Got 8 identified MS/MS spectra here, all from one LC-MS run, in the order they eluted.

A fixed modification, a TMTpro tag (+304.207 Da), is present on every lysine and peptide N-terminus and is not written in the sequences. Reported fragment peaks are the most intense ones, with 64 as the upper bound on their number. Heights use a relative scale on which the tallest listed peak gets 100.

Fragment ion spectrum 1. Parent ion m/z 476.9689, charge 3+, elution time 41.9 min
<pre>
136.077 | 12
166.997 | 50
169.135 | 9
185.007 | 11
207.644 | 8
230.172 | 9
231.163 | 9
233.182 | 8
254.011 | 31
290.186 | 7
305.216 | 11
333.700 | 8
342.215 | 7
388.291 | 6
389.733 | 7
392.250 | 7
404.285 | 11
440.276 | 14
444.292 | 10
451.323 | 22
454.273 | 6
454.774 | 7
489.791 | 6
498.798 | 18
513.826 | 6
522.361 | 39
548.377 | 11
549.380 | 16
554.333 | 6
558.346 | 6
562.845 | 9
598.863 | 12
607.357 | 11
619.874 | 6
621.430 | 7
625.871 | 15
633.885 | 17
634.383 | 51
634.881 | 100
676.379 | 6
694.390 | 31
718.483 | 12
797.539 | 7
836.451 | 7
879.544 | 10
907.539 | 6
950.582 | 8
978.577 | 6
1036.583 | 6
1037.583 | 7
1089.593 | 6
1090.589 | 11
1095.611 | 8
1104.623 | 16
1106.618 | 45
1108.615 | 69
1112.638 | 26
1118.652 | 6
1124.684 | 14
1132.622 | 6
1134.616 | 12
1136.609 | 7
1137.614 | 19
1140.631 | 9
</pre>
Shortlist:
- RYSPVAK: 0.99
PTMs: only the fixed ones
Mass error: +7.2 ppm
Protein match: Disks large homolog 4 (Dlg4, Q62108)
Protein positions: 293-299
Annotation:
<pre>
136.077 | 12 = Y immonium
166.997 | 50 = unassigned
169.135 | 9 = unassigned
185.007 | 11 = unassigned
207.644 | 8 = unassigned
230.172 | 9 = unassigned
231.163 | 9 = b1^2
233.182 | 8 = unassigned
254.011 | 31 = unassigned
290.186 | 7 = unassigned
305.216 | 11 = cleaved tag
333.700 | 8 = unassigned
342.215 | 7 = unassigned
388.291 | 6 = unassigned
389.733 | 7 = unassigned
392.250 | 7 = unassigned
404.285 | 11 = unassigned
440.276 | 14 = unassigned
444.292 | 10 = unassigned
451.323 | 22 = y1
454.273 | 6 = b5^2
454.774 | 7 = unassigned
489.791 | 6 = b6^2
498.798 | 18 = unassigned
513.826 | 6 = unassigned
522.361 | 39 = y2
548.377 | 11 = unassigned
549.380 | 16 = unassigned
554.333 | 6 = unassigned
558.346 | 6 = unassigned
562.845 | 9 = unassigned
598.863 | 12 = unassigned
607.357 | 11 = b2-NH3
619.874 | 6 = unassigned
621.430 | 7 = y3
625.871 | 15 = unassigned
633.885 | 17 = unassigned
634.383 | 51 = unassigned
634.881 | 100 = unassigned
676.379 | 6 = unassigned
694.390 | 31 = b3-NH3
718.483 | 12 = y4
797.539 | 7 = unassigned
836.451 | 7 = unassigned
879.544 | 10 = a5
907.539 | 6 = b5
950.582 | 8 = a6
978.577 | 6 = b6
1036.583 | 6 = unassigned
1037.583 | 7 = unassigned
1089.593 | 6 = unassigned
1090.589 | 11 = unassigned
1095.611 | 8 = unassigned
1104.623 | 16 = unassigned
1106.618 | 45 = unassigned
1108.615 | 69 = unassigned
1112.638 | 26 = unassigned
1118.652 | 6 = unassigned
1124.684 | 14 = unassigned
1132.622 | 6 = unassigned
1134.616 | 12 = unassigned
1136.609 | 7 = unassigned
1137.614 | 19 = unassigned
1140.631 | 9 = unassigned
</pre>

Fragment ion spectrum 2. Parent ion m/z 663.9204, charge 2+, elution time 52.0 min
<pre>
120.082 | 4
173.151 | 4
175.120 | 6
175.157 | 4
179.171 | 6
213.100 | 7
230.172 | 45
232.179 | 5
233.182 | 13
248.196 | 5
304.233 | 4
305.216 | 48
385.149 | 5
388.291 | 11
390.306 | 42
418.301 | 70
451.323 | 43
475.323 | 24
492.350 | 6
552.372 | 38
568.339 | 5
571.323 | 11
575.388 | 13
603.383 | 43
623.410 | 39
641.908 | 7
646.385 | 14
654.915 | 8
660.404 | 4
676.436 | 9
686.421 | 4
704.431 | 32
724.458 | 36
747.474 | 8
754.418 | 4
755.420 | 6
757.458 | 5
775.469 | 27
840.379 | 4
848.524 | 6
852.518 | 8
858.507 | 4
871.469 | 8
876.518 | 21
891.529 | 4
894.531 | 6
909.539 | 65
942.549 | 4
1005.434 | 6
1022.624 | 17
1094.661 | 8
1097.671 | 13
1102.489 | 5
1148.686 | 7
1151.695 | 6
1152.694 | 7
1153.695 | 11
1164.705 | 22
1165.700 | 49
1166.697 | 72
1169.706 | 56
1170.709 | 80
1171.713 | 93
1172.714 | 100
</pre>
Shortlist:
- IGQTATK: 0.99
PTMs: only the fixed ones
Mass error: +7.4 ppm
Protein match: Protein kinase C epsilon type (Prkce, P16054)
Protein positions: 51-57
Annotation:
<pre>
120.082 | 4 = unassigned
173.151 | 4 = unassigned
175.120 | 6 = unassigned
175.157 | 4 = unassigned
179.171 | 6 = unassigned
213.100 | 7 = unassigned
230.172 | 45 = unassigned
232.179 | 5 = unassigned
233.182 | 13 = unassigned
248.196 | 5 = unassigned
304.233 | 4 = unassigned
305.216 | 48 = cleaved tag
385.149 | 5 = unassigned
388.291 | 11 = unassigned
390.306 | 42 = a1
418.301 | 70 = b1
451.323 | 43 = y1
475.323 | 24 = b2
492.350 | 6 = unassigned
552.372 | 38 = y2
568.339 | 5 = unassigned
571.323 | 11 = unassigned
575.388 | 13 = a3
603.383 | 43 = b3
623.410 | 39 = y3
641.908 | 7 = unassigned
646.385 | 14 = unassigned
654.915 | 8 = precursor-H2O^2
660.404 | 4 = unassigned
676.436 | 9 = a4
686.421 | 4 = b4-H2O
704.431 | 32 = b4
724.458 | 36 = y4
747.474 | 8 = a5
754.418 | 4 = unassigned
755.420 | 6 = unassigned
757.458 | 5 = b5-H2O
775.469 | 27 = b5
840.379 | 4 = unassigned
848.524 | 6 = a6
852.518 | 8 = y5
858.507 | 4 = b6-H2O
871.469 | 8 = unassigned
876.518 | 21 = b6
891.529 | 4 = y6-H2O
894.531 | 6 = unassigned
909.539 | 65 = y6
942.549 | 4 = unassigned
1005.434 | 6 = unassigned
1022.624 | 17 = unassigned
1094.661 | 8 = unassigned
1097.671 | 13 = unassigned
1102.489 | 5 = unassigned
1148.686 | 7 = unassigned
1151.695 | 6 = unassigned
1152.694 | 7 = unassigned
1153.695 | 11 = unassigned
1164.705 | 22 = unassigned
1165.700 | 49 = unassigned
1166.697 | 72 = unassigned
1169.706 | 56 = unassigned
1170.709 | 80 = unassigned
1171.713 | 93 = unassigned
1172.714 | 100 = unassigned
</pre>

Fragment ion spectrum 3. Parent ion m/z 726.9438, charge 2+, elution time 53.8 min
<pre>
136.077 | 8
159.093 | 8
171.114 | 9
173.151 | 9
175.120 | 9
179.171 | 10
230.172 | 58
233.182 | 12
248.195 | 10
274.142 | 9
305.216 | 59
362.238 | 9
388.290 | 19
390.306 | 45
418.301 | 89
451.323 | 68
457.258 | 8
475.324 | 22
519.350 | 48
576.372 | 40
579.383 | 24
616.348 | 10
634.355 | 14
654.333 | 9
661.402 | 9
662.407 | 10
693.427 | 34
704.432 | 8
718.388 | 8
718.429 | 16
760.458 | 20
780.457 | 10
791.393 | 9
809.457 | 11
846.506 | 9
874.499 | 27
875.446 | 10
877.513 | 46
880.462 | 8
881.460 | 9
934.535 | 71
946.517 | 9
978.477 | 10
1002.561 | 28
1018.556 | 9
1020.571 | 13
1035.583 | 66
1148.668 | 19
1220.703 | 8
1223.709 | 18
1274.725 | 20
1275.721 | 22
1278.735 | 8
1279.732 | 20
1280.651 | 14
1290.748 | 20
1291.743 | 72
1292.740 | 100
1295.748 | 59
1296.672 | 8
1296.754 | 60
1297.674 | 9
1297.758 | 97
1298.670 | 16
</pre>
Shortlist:
- LTGPSNQK: 0.99
PTMs: only the fixed ones
Mass error: +9.4 ppm
Protein match: Secretogranin-2 (Scg2, Q03517)
Protein positions: 210-217
Annotation:
<pre>
136.077 | 8 = unassigned
159.093 | 8 = unassigned
171.114 | 9 = unassigned
173.151 | 9 = unassigned
175.120 | 9 = unassigned
179.171 | 10 = unassigned
230.172 | 58 = unassigned
233.182 | 12 = unassigned
248.195 | 10 = unassigned
274.142 | 9 = unassigned
305.216 | 59 = cleaved tag
362.238 | 9 = unassigned
388.290 | 19 = unassigned
390.306 | 45 = a1
418.301 | 89 = b1
451.323 | 68 = y1
457.258 | 8 = unassigned
475.324 | 22 = unassigned
519.350 | 48 = b2
576.372 | 40 = b3
579.383 | 24 = y2
616.348 | 10 = unassigned
634.355 | 14 = unassigned
654.333 | 9 = unassigned
661.402 | 9 = unassigned
662.407 | 10 = unassigned
693.427 | 34 = y3
704.432 | 8 = unassigned
718.388 | 8 = unassigned
718.429 | 16 = precursor-NH3^2
760.458 | 20 = b5
780.457 | 10 = y4
791.393 | 9 = unassigned
809.457 | 11 = unassigned
846.506 | 9 = a6
874.499 | 27 = b6
875.446 | 10 = unassigned
877.513 | 46 = y5
880.462 | 8 = unassigned
881.460 | 9 = unassigned
934.535 | 71 = y6
946.517 | 9 = unassigned
978.477 | 10 = unassigned
1002.561 | 28 = b7
1018.556 | 9 = y7-NH3
1020.571 | 13 = unassigned
1035.583 | 66 = y7
1148.668 | 19 = unassigned
1220.703 | 8 = unassigned
1223.709 | 18 = unassigned
1274.725 | 20 = unassigned
1275.721 | 22 = unassigned
1278.735 | 8 = unassigned
1279.732 | 20 = unassigned
1280.651 | 14 = unassigned
1290.748 | 20 = unassigned
1291.743 | 72 = unassigned
1292.740 | 100 = unassigned
1295.748 | 59 = unassigned
1296.672 | 8 = unassigned
1296.754 | 60 = unassigned
1297.674 | 9 = unassigned
1297.758 | 97 = unassigned
1298.670 | 16 = unassigned
</pre>

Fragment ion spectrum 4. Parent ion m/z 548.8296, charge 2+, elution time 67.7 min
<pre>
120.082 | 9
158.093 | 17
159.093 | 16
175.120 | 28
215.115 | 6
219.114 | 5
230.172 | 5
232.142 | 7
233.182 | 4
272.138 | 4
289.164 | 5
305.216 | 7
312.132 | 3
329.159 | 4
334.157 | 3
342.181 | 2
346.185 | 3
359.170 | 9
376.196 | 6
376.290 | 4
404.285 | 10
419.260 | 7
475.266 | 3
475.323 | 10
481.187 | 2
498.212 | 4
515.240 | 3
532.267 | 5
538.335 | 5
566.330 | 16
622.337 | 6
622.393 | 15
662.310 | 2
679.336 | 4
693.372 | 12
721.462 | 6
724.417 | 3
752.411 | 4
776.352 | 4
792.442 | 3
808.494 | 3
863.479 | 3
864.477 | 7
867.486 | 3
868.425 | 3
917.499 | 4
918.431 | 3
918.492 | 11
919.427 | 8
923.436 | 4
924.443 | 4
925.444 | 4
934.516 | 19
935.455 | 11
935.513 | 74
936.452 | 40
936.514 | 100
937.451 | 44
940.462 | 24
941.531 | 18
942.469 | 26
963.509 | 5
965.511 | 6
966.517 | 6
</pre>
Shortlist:
- VAFVSGGR: 0.99
PTMs: only the fixed ones
Mass error: +7.8 ppm
Protein match: Kalirin (Kalrn, A2CG49)
Protein positions: 25-32
Annotation:
<pre>
120.082 | 9 = F immonium
158.093 | 17 = y1-NH3
159.093 | 16 = unassigned
175.120 | 28 = y1
215.115 | 6 = y2-NH3
219.114 | 5 = unassigned
230.172 | 5 = unassigned
232.142 | 7 = y2
233.182 | 4 = unassigned
272.138 | 4 = y3-NH3
289.164 | 5 = y3
305.216 | 7 = cleaved tag
312.132 | 3 = unassigned
329.159 | 4 = unassigned
334.157 | 3 = unassigned
342.181 | 2 = unassigned
346.185 | 3 = unassigned
359.170 | 9 = y4-NH3
376.196 | 6 = y4
376.290 | 4 = a1
404.285 | 10 = b1
419.260 | 7 = unassigned
475.266 | 3 = y5
475.323 | 10 = b2
481.187 | 2 = unassigned
498.212 | 4 = unassigned
515.240 | 3 = unassigned
532.267 | 5 = unassigned
538.335 | 5 = unassigned
566.330 | 16 = unassigned
622.337 | 6 = y6
622.393 | 15 = b3
662.310 | 2 = unassigned
679.336 | 4 = unassigned
693.372 | 12 = y7
721.462 | 6 = b4
724.417 | 3 = unassigned
752.411 | 4 = unassigned
776.352 | 4 = unassigned
792.442 | 3 = unassigned
808.494 | 3 = b5
863.479 | 3 = unassigned
864.477 | 7 = unassigned
867.486 | 3 = unassigned
868.425 | 3 = unassigned
917.499 | 4 = unassigned
918.431 | 3 = unassigned
918.492 | 11 = unassigned
919.427 | 8 = unassigned
923.436 | 4 = unassigned
924.443 | 4 = unassigned
925.444 | 4 = unassigned
934.516 | 19 = unassigned
935.455 | 11 = unassigned
935.513 | 74 = unassigned
936.452 | 40 = unassigned
936.514 | 100 = unassigned
937.451 | 44 = unassigned
940.462 | 24 = unassigned
941.531 | 18 = unassigned
942.469 | 26 = unassigned
963.509 | 5 = unassigned
965.511 | 6 = unassigned
966.517 | 6 = unassigned
</pre>

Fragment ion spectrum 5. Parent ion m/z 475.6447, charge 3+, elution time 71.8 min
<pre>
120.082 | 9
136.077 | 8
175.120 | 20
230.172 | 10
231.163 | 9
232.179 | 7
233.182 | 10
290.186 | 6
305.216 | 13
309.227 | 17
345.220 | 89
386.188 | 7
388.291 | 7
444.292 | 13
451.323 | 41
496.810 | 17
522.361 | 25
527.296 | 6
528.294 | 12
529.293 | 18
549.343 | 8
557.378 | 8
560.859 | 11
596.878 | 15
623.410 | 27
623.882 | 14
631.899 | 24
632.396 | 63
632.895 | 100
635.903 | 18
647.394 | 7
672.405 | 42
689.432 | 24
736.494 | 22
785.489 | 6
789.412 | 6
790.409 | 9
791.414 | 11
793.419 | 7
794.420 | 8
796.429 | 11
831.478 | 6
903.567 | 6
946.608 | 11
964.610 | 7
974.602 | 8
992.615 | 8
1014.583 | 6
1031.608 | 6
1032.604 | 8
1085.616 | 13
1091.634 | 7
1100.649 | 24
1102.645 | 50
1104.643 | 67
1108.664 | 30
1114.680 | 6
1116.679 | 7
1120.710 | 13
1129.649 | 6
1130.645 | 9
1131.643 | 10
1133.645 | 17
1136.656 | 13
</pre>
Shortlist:
- RIDITAK: 0.99
PTMs: only the fixed ones
Mass error: +8.0 ppm
Annotation:
<pre>
120.082 | 9 = unassigned
136.077 | 8 = unassigned
175.120 | 20 = unassigned
230.172 | 10 = unassigned
231.163 | 9 = b1^2
232.179 | 7 = unassigned
233.182 | 10 = unassigned
290.186 | 6 = unassigned
305.216 | 13 = cleaved tag
309.227 | 17 = unassigned
345.220 | 89 = b3^2
386.188 | 7 = unassigned
388.291 | 7 = unassigned
444.292 | 13 = unassigned
451.323 | 41 = y1
496.810 | 17 = unassigned
522.361 | 25 = y2
527.296 | 6 = unassigned
528.294 | 12 = unassigned
529.293 | 18 = unassigned
549.343 | 8 = unassigned
557.378 | 8 = b2-NH3
560.859 | 11 = unassigned
596.878 | 15 = unassigned
623.410 | 27 = y3
623.882 | 14 = unassigned
631.899 | 24 = unassigned
632.396 | 63 = unassigned
632.895 | 100 = unassigned
635.903 | 18 = unassigned
647.394 | 7 = unassigned
672.405 | 42 = b3-NH3
689.432 | 24 = b3
736.494 | 22 = y4
785.489 | 6 = b4-NH3
789.412 | 6 = unassigned
790.409 | 9 = unassigned
791.414 | 11 = unassigned
793.419 | 7 = unassigned
794.420 | 8 = unassigned
796.429 | 11 = unassigned
831.478 | 6 = unassigned
903.567 | 6 = b5
946.608 | 11 = a6
964.610 | 7 = y6
974.602 | 8 = b6
992.615 | 8 = unassigned
1014.583 | 6 = unassigned
1031.608 | 6 = unassigned
1032.604 | 8 = unassigned
1085.616 | 13 = unassigned
1091.634 | 7 = unassigned
1100.649 | 24 = unassigned
1102.645 | 50 = unassigned
1104.643 | 67 = unassigned
1108.664 | 30 = unassigned
1114.680 | 6 = unassigned
1116.679 | 7 = unassigned
1120.710 | 13 = unassigned
1129.649 | 6 = unassigned
1130.645 | 9 = unassigned
1131.643 | 10 = unassigned
1133.645 | 17 = unassigned
1136.656 | 13 = unassigned
</pre>

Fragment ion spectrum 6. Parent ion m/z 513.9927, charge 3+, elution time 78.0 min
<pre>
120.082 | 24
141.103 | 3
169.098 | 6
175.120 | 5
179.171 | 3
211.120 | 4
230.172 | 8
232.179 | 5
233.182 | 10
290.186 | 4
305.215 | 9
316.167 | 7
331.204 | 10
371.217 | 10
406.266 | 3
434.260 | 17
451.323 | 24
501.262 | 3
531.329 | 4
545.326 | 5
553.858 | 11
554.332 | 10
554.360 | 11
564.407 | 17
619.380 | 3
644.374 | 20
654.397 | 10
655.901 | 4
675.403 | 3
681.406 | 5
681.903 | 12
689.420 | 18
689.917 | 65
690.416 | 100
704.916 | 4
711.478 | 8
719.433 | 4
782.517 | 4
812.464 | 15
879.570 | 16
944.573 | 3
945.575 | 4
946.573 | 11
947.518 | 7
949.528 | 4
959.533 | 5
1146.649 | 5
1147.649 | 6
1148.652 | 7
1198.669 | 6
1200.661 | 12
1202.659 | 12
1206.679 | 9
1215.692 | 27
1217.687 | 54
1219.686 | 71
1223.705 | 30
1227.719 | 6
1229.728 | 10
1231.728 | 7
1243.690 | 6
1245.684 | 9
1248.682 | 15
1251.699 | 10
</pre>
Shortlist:
- EARPAFLK: 0.99
PTMs: only the fixed ones
Mass error: +8.6 ppm
Protein match: Rho guanine nucleotide exchange factor 17 (Arhgef17, Q80U35)
Protein positions: 1173-1180
Annotation:
<pre>
120.082 | 24 = F immonium
141.103 | 3 = unassigned
169.098 | 6 = unassigned
175.120 | 5 = unassigned
179.171 | 3 = unassigned
211.120 | 4 = unassigned
230.172 | 8 = unassigned
232.179 | 5 = unassigned
233.182 | 10 = unassigned
290.186 | 4 = unassigned
305.215 | 9 = cleaved tag
316.167 | 7 = internal PAF
331.204 | 10 = b3^2
371.217 | 10 = b4-NH3^2
406.266 | 3 = a1
434.260 | 17 = b1
451.323 | 24 = y1
501.262 | 3 = unassigned
531.329 | 4 = unassigned
545.326 | 5 = b7^2
553.858 | 11 = y7^2
554.332 | 10 = unassigned
554.360 | 11 = y7^2 13C
564.407 | 17 = y2
619.380 | 3 = unassigned
644.374 | 20 = b3-NH3
654.397 | 10 = unassigned
655.901 | 4 = unassigned
675.403 | 3 = unassigned
681.406 | 5 = unassigned
681.903 | 12 = unassigned
689.420 | 18 = unassigned
689.917 | 65 = unassigned
690.416 | 100 = unassigned
704.916 | 4 = unassigned
711.478 | 8 = y3
719.433 | 4 = unassigned
782.517 | 4 = y4
812.464 | 15 = b5-NH3
879.570 | 16 = y5
944.573 | 3 = unassigned
945.575 | 4 = unassigned
946.573 | 11 = unassigned
947.518 | 7 = unassigned
949.528 | 4 = unassigned
959.533 | 5 = b6-NH3
1146.649 | 5 = unassigned
1147.649 | 6 = unassigned
1148.652 | 7 = unassigned
1198.669 | 6 = unassigned
1200.661 | 12 = unassigned
1202.659 | 12 = unassigned
1206.679 | 9 = unassigned
1215.692 | 27 = unassigned
1217.687 | 54 = unassigned
1219.686 | 71 = unassigned
1223.705 | 30 = unassigned
1227.719 | 6 = unassigned
1229.728 | 10 = unassigned
1231.728 | 7 = unassigned
1243.690 | 6 = unassigned
1245.684 | 9 = unassigned
1248.682 | 15 = unassigned
1251.699 | 10 = unassigned
</pre>

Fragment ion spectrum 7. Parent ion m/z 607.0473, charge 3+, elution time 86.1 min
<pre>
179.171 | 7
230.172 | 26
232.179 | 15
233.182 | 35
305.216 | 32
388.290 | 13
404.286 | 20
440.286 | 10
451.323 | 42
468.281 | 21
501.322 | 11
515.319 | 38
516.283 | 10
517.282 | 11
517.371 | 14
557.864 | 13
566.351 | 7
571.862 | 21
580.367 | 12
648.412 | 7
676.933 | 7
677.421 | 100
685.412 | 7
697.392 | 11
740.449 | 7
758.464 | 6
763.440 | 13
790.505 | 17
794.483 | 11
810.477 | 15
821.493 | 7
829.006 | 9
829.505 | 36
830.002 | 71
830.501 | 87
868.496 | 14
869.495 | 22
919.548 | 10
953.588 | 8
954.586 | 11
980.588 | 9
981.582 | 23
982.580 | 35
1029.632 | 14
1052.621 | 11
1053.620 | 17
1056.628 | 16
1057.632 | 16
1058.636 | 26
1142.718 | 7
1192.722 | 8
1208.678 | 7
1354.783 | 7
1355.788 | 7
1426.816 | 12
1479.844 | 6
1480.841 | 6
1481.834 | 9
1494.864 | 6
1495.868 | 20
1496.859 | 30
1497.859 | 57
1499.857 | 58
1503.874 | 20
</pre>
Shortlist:
- YKELPEK: 0.99
PTMs: only the fixed ones
Mass error: +7.0 ppm
Protein match: Nucleolar transcription factor 1 (Ubtf, P25976)
Protein positions: 150-156
Annotation:
<pre>
179.171 | 7 = unassigned
230.172 | 26 = unassigned
232.179 | 15 = unassigned
233.182 | 35 = unassigned
305.216 | 32 = cleaved tag
388.290 | 13 = unassigned
404.286 | 20 = unassigned
440.286 | 10 = a1
451.323 | 42 = y1
468.281 | 21 = b1
501.322 | 11 = unassigned
515.319 | 38 = b3^2
516.283 | 10 = unassigned
517.282 | 11 = unassigned
517.371 | 14 = unassigned
557.864 | 13 = unassigned
566.351 | 7 = unassigned
571.862 | 21 = b4^2
580.367 | 12 = y2
648.412 | 7 = unassigned
676.933 | 7 = unassigned
677.421 | 100 = y3
685.412 | 7 = unassigned
697.392 | 11 = unassigned
740.449 | 7 = unassigned
758.464 | 6 = unassigned
763.440 | 13 = unassigned
790.505 | 17 = y4
794.483 | 11 = unassigned
810.477 | 15 = unassigned
821.493 | 7 = unassigned
829.006 | 9 = unassigned
829.505 | 36 = unassigned
830.002 | 71 = unassigned
830.501 | 87 = unassigned
868.496 | 14 = unassigned
869.495 | 22 = unassigned
919.548 | 10 = y5
953.588 | 8 = unassigned
954.586 | 11 = unassigned
980.588 | 9 = unassigned
981.582 | 23 = unassigned
982.580 | 35 = unassigned
1029.632 | 14 = b3
1052.621 | 11 = unassigned
1053.620 | 17 = unassigned
1056.628 | 16 = unassigned
1057.632 | 16 = unassigned
1058.636 | 26 = unassigned
1142.718 | 7 = b4
1192.722 | 8 = unassigned
1208.678 | 7 = unassigned
1354.783 | 7 = unassigned
1355.788 | 7 = unassigned
1426.816 | 12 = unassigned
1479.844 | 6 = unassigned
1480.841 | 6 = unassigned
1481.834 | 9 = unassigned
1494.864 | 6 = unassigned
1495.868 | 20 = unassigned
1496.859 | 30 = unassigned
1497.859 | 57 = unassigned
1499.857 | 58 = unassigned
1503.874 | 20 = unassigned
</pre>

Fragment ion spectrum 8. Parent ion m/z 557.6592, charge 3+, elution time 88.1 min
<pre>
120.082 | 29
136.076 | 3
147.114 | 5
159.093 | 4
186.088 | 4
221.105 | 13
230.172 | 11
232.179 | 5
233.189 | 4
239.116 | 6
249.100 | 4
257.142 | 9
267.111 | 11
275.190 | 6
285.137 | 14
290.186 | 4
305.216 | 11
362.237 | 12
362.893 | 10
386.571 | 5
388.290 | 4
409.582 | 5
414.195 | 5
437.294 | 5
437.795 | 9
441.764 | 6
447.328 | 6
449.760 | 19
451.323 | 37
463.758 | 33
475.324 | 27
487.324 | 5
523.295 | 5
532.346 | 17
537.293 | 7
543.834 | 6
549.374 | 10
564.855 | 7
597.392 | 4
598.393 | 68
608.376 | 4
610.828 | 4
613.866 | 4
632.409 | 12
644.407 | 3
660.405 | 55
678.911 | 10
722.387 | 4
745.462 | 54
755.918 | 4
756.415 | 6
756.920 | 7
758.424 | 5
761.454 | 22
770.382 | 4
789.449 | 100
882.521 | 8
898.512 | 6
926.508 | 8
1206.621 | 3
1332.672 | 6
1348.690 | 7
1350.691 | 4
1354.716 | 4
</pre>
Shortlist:
- GIGQEHFFK: 0.99
PTMs: only the fixed ones
Mass error: +7.2 ppm
Protein match: A-kinase anchor protein 8 (Akap8, Q9DBR0)
Protein positions: 463-471
Annotation:
<pre>
120.082 | 29 = F immonium
136.076 | 3 = unassigned
147.114 | 5 = unassigned
159.093 | 4 = unassigned
186.088 | 4 = internal GQ
221.105 | 13 = unassigned
230.172 | 11 = unassigned
232.179 | 5 = unassigned
233.189 | 4 = unassigned
239.116 | 6 = internal EH-CO
249.100 | 4 = internal EH-H2O
257.142 | 9 = internal HF-CO
267.111 | 11 = internal EH
275.190 | 6 = unassigned
285.137 | 14 = internal HF
290.186 | 4 = unassigned
305.216 | 11 = cleaved tag
362.237 | 12 = b1
362.893 | 10 = unassigned
386.571 | 5 = unassigned
388.290 | 4 = unassigned
409.582 | 5 = unassigned
414.195 | 5 = unassigned
437.294 | 5 = unassigned
437.795 | 9 = unassigned
441.764 | 6 = y4^2
447.328 | 6 = a2
449.760 | 19 = unassigned
451.323 | 37 = y1
463.758 | 33 = b6^2
475.324 | 27 = b2
487.324 | 5 = unassigned
523.295 | 5 = unassigned
532.346 | 17 = b3
537.293 | 7 = b7^2
543.834 | 6 = unassigned
549.374 | 10 = unassigned
564.855 | 7 = unassigned
597.392 | 4 = unassigned
598.393 | 68 = y2
608.376 | 4 = unassigned
610.828 | 4 = b8^2
613.866 | 4 = unassigned
632.409 | 12 = a4
644.407 | 3 = unassigned
660.405 | 55 = b4
678.911 | 10 = unassigned
722.387 | 4 = unassigned
745.462 | 54 = y3
755.918 | 4 = unassigned
756.415 | 6 = unassigned
756.920 | 7 = unassigned
758.424 | 5 = unassigned
761.454 | 22 = a5
770.382 | 4 = unassigned
789.449 | 100 = b5
882.521 | 8 = y4
898.512 | 6 = a6
926.508 | 8 = b6
1206.621 | 3 = unassigned
1332.672 | 6 = unassigned
1348.690 | 7 = unassigned
1350.691 | 4 = unassigned
1354.716 | 4 = unassigned
</pre>

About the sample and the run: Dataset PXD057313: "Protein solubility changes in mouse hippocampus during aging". The origin of the sample is Mus musculus. Conditions of this sample: run type: fraction series; material: hippocampus; fraction: 9. The proteins had been digested by trypsin. Setup: Orbitrap Exploris 480, HCD.